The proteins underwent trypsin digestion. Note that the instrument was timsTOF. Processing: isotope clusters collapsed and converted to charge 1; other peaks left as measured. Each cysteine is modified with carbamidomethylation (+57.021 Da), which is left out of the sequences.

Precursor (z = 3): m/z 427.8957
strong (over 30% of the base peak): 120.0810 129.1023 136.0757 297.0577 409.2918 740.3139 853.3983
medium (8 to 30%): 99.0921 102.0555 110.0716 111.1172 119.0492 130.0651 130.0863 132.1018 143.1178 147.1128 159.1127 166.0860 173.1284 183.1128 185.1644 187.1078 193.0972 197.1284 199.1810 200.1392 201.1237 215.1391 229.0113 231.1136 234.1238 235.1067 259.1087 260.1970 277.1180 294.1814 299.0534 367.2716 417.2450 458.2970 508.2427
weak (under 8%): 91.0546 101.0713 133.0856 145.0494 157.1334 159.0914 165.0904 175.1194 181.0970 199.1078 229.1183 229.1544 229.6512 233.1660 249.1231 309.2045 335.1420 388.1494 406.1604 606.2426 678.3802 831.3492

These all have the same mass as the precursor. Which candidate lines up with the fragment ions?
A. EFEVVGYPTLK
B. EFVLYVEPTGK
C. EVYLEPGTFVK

It's A: EFEVVGYPTLK.

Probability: 99%
Fragment ions:
102.0555: a1
120.0810: imm(F)
129.1023: y1-H2O
130.0863: y1-NH3
136.0757: imm(Y)
147.1128: y1
229.6512: y4^2
249.1231: a2
259.1087: b2-H2O
260.1970: y2
277.1180: b2
388.1494: b3-H2O
406.1604: b3
458.2970: y4
678.3802: y6